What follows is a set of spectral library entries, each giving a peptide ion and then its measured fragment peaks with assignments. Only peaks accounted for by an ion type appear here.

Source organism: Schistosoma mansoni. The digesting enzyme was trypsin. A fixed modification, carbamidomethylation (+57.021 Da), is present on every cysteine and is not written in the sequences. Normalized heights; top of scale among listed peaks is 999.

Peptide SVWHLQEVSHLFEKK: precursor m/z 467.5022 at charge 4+
130.086 160 y1-NH3
147.113 151 y1
159.092 191 imm(W)
159.113 999 a2
187.108 67 b2
223.156 69 internal HL-CO
225.098 51 internal SH
251.150 110 internal HL
257.197 43 y2-H2O
275.208 102 y2
324.146 252 internal WH
371.193 35 internal LQE
551.319 93 y4
664.404 75 y5
801.461 62 y6
888.490 102 y7
987.564 40 y8
1116.602 79 y9
Chance of being right: 0.99

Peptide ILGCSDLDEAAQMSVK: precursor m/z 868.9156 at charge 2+
129.102 157 y1-H2O
130.086 117 y1-NH3
133.043 189 imm(C(cam))
147.113 218 y1
190.065 73 internal GC-CO
199.181 999 a2
218.059 170 internal GC
227.175 446 b2
246.181 80 y2
284.196 166 b3
316.115 73 internal DEA
331.144 158 internal LGC
333.213 253 y3
363.097 123 internal CSD
420.118 89 internal GCSD
464.254 358 y4
574.301 57 y5-H2O
575.288 90 y5-NH3
592.312 223 y5
663.349 439 y6
734.386 535 y7
863.430 435 y8
978.456 831 y9
1091.541 502 y10
1206.564 383 y11
1293.599 807 y12
1453.619 57 y13
1454.622 75 y13 isotope
1510.649 875 y14
Chance of being right: 0.99